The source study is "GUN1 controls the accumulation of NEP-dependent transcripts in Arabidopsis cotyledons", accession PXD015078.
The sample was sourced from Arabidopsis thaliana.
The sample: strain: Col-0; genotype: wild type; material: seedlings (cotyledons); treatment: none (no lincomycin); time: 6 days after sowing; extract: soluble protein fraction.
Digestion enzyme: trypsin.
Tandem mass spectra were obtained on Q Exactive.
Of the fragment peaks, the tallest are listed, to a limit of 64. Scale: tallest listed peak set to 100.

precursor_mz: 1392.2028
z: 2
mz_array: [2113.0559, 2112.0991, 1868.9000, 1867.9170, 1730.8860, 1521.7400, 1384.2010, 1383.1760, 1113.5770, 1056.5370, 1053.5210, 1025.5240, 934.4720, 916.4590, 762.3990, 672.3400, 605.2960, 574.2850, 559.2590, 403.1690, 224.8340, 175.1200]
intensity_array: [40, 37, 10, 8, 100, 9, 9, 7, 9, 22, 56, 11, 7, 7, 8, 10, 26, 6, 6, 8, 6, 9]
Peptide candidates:
1) VGIC[Carbamidomethyl]ELPFHPISSEEIGGVGGTC[Carbamidomethyl]VIR (60%)
Matched peaks: y1 175.1200, internal-IC[Carbamidomethyl]E 403.1690, b5 559.2590, b6 672.3400, y7 762.3990, b8 916.4590, y18 2+ 934.4720, a9 1025.5240, b9 1053.5210, y20 2+ 1056.5370, parent-H2O 2+ 1383.1760, y17 1730.8860, y18 1867.9170